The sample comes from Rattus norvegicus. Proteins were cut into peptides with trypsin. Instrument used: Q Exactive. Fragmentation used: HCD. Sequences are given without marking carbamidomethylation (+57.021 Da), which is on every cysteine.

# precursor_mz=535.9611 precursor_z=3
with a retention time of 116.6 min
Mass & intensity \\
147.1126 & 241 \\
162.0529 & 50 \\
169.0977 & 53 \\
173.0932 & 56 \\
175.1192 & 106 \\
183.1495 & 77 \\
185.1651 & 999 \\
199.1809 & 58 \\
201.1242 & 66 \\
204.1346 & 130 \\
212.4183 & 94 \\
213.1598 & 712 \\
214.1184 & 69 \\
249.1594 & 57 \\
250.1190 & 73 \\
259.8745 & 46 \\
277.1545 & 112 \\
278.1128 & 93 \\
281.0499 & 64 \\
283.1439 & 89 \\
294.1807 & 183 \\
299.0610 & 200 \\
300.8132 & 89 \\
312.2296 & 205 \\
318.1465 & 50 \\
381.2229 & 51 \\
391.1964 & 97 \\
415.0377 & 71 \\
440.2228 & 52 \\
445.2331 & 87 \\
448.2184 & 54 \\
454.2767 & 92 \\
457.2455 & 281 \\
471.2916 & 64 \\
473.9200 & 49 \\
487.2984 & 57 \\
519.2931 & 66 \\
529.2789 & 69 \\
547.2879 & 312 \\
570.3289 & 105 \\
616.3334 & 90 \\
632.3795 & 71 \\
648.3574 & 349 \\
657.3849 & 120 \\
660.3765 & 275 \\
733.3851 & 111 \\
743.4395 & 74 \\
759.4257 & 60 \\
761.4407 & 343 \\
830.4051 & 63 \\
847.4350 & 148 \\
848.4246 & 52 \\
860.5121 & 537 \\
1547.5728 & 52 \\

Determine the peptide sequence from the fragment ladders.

A precursor at m/z 535.9611 with charge 3+ means a neutral mass of 1604.861 Da.

The y ladder begins at 19.018 (water plus a proton) and is read from the C-terminus:
y1 147.1126: +128.0948 = K
y2 294.1807: +147.0681 = F
y3 457.2455: +163.0648 = Y
y4 570.3289: +113.0834 = L/I
y5 733.3851: +163.0562 = Y
y6 847.4350: +114.0499 = N
From the final y ion to the full peptide (MH+): 758.43 = an unresolved gap

b-ion series, N-terminus onward, starting at 1.007 (a proton):
b(n) 448.2184: +447.2111 = an unresolved gap
b(n) 547.2879: +99.0695 = V
b(n) 660.3765: +113.0886 = L/I

The complement of y 847.4350 lies 99.06 from b 660.3765: V

That gives {447.2111}VLVNYLYFK; these steps do not settle the rest. Each L may be isoleucine.

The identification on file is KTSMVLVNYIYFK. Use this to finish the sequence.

Gap 447.2111 -> KTSM (447.215)
The peptide's calculated mass is 1604.864 Da.

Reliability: very strong, 99%
Peak identities: 547.2879 = b5 | 457.2455 = y3 | 660.3765 = b6 | 147.1126 = y1 | 312.2296 = VLV internal | 294.1807 = y2 | 847.4350 = y6 | 277.1545 = y2-17 | 733.3851 = y5 | 570.3289 = y4 | 391.1964 = NYI internal | 632.3795 = a6 | 529.2789 = b5-18 | 519.2931 = a5 | 830.4051 = y6-17 | 448.2184 = b4 | 440.2228 = y3-17 | 318.1465 = SMV internal